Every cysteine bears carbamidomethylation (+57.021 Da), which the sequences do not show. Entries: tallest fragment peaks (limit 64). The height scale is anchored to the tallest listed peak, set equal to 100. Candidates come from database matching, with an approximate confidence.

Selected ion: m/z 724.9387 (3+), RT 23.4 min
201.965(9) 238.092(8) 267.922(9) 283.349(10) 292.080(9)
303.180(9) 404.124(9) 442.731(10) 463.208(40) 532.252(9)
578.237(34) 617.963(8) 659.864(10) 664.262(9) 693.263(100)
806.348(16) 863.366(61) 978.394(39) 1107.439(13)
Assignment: MCKDQNECEDGIDDCAGR
How sure: 99%
Molecular formula: C80H129N27O36S4
Error: -1.5 ppm
Bond coverage: 9 of 17
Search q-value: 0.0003
Protein's organism: Dicentrarchus labrax
Residues the ladder does not order: M1-C2, K3-C8, A16-R18
Assigned peaks: 292.08 (b2), 303.18 (y3), 404.12 (internal NEC), 463.21 (y4), 578.24 (y5), 693.26 (y6), 806.35 (y7), 863.37 (y8), 978.39 (y9), 1107.44 (y10)

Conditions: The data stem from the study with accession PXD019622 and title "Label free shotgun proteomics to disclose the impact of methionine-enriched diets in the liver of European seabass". The sample originates from Dicentrarchus labrax. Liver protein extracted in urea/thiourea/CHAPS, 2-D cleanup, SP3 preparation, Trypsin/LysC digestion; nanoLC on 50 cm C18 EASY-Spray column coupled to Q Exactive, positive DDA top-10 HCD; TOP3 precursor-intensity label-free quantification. The proteins underwent trypsin digestion. Spectra were acquired on Q Exactive.